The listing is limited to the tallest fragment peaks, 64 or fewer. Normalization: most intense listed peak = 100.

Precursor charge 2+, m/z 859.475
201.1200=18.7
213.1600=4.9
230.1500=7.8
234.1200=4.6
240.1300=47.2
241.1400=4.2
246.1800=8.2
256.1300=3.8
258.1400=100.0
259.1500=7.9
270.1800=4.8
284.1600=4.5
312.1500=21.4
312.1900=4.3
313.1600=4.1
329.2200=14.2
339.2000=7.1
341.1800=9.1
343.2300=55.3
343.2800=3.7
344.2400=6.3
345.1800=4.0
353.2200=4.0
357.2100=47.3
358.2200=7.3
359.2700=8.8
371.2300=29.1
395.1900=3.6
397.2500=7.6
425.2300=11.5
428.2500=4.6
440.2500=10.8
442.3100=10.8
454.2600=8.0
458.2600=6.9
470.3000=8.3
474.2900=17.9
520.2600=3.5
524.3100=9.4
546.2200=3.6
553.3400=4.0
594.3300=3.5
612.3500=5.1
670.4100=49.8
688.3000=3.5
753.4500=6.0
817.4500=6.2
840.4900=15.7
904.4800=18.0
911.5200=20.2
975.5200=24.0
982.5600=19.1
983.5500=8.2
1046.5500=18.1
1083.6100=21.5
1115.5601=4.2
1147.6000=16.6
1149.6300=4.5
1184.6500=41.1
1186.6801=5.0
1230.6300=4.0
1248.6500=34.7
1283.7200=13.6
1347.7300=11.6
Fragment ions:
m/z 246.1800: y2 +VK
m/z 359.2700: y3 +I
m/z 474.2900: y4 +D
m/z 670.4100: y6 +PV
m/z 817.4500: y7 +M(+15.99)
m/z 904.4800: y8 +S
m/z 975.5200: y9 +A
m/z 1046.5500: y10 +A
m/z 1147.6000: y11 +T
m/z 1248.6500: y12 +T
m/z 1347.7300: y13 +V
m/z 201.1200: b2 +IS
m/z 258.1400: b3 +G
m/z 371.2300: b4 +L
m/z 470.3000: b5 +V
m/z 753.4500: y7-CH4SO
m/z 911.5200: y9-CH4SO
m/z 982.5600: y10-CH4SO
m/z 1083.6100: y11-CH4SO
m/z 1184.6500: y12-CH4SO
m/z 1230.6300: y12-H2O
m/z 1283.7200: y13-CH4SO
m/z 240.1300: b3-H2O
m/z 353.2200: b4-H2O
m/z 553.3400: b6-H2O
m/z 230.1500: a3
m/z 213.1600: LV internal
m/z 270.1800: GLV internal
m/z 357.2100: SGLV internal
m/z 524.3100: PVDIV internal
Likeliest peptide: ISGLVTTAASM(+15.99)PVDIVK
Confidence: 99%
Not ruled out: none in contention
Modifications: oxidation on M11
Intensity explained: 69%
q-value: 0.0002
Protein: Mitochondrial 2-oxoglutarate/malate carrier protein (Slc25a11, P97700)
Position in protein: 228-244
Taxon: Rattus norvegicus
Precursor neutral mass: 1716.935 Da
Peptide ends: one end was not made by the enzyme
Order taken from the database: I1-S2, P12-V13, V16-K17

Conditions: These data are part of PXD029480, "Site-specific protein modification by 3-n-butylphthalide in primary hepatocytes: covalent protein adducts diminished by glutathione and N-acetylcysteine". Sampled organism(s): Rattus norvegicus. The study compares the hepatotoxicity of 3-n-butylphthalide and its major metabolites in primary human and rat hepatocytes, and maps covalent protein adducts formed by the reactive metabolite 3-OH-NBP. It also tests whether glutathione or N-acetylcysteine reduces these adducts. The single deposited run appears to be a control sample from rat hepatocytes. The protease here was trypsin. Instrument of acquisition: Q Exactive HF-X.